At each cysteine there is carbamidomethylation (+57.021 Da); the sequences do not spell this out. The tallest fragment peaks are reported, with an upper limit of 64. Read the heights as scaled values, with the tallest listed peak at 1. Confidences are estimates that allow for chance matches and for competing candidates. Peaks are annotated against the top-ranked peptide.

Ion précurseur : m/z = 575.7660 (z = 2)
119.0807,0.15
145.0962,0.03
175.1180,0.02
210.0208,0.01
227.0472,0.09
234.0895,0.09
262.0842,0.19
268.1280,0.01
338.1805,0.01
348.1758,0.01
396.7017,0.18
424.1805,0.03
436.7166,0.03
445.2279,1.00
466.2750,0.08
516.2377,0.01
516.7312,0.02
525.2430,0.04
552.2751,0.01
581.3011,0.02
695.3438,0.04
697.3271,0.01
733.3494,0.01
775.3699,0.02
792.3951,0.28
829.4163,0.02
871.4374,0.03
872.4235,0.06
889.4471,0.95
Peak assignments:
175.1180 → y1
338.1805 → y2
466.2750 → y3
581.3011 → y4
695.3438 → y5
348.1758 → y5^2
792.3951 → y6
396.7017 → y6^2
889.4471 → y7
445.2279 → y7^2
525.2430 → y8^2
262.0842 → b2
775.3699 → y6-NH3
871.4374 → y7-H2O
872.4235 → y7-NH3
436.7166 → y7-NH3^2
516.2377 → y8-H2O^2
516.7312 → y8-NH3^2
234.0895 → a2
424.1805 → int(PPND)
552.2751 → int(PPNDK)
Candidate: TCPPNDKYR
P(correct): 99%
Modified residues: only the fixed ones; Molecular formula: C48H75N15O16S; Error: -5.4 ppm; Matched intensity: 90%; Bonds covered: 8 of 8; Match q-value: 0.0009; Organism: Mus musculus; Observed mass: 1149.517 Da

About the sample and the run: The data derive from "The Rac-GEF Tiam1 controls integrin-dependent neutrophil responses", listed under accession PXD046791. Sample source (organism): Mus musculus. Recorded for this sample: material: neutrophils; treatment: fMLP; bait GST-Rac1-G15A; extract: GST-Rac1-G15A pull-down, high-pH reversed-phase fractions. The digest was prepared with trypsin. Instrument = Orbitrap Fusion Lumos; fragmentation = HCD.